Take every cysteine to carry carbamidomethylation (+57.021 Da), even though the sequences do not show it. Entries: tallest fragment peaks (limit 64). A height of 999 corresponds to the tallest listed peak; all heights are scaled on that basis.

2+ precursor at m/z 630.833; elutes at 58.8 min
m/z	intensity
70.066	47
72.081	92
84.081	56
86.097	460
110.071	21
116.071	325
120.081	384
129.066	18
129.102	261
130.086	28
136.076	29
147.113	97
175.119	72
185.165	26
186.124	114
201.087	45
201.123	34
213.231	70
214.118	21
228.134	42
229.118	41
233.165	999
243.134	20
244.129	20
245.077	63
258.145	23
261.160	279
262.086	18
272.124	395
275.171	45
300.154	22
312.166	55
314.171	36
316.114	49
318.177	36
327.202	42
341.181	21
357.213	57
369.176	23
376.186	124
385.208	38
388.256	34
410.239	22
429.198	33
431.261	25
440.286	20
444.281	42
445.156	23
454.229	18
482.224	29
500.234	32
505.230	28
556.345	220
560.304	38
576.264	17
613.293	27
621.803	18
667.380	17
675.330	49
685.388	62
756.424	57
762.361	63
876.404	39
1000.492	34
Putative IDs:
- FIDEAEPALQK [strong]
Mods: none; Theoretical neutral mass: 1259.6398 Da; Share of listed intensity explained: 64%; Bonds covered: 8 of 10; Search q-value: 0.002; Protein: Glutamate synthase [NADH] (CNAG_04862, J9VXJ9); Residues: 1262-1272; Taxon: Cryptococcus neoformans; Measured neutral mass: 1259.651 Da; Stretches of unproven order: F1-I2, P7-A8
Annotated peaks: 147.11: y1 | 275.17: y2 | 388.26: y3 | 556.35: y5 | 685.39: y6 | 756.42: y7 | 1000.49: y9 | 261.16: b2 | 376.19: b3 | 505.23: b4 | 576.26: b5 | 129.10: y1-H2O | 130.09: y1-NH3 | 258.15: y2-NH3 | 667.38: y6-H2O | 233.17: a2 | 201.09: internal EA | 201.12: internal ID-CO | 229.12: internal ID | 245.08: internal DE | 316.11: internal DEA | 369.18: internal AEPA | 410.24: internal PALQ | 429.20: internal IDEA | 445.16: internal DEAE | 70.07: P immonium | 84.08: K-NH3 immonium | 86.10: L/I immonium | 120.08: F immonium

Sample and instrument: Derived from Cryptococcus neoformans VNI. Conditions of this sample: strain: clinical isolate 2807 (VNI); material: cytoplasmic protein extract of yeast cells; medium: minimal medium. Digestion protease: trypsin. Measured on Q Exactive HF.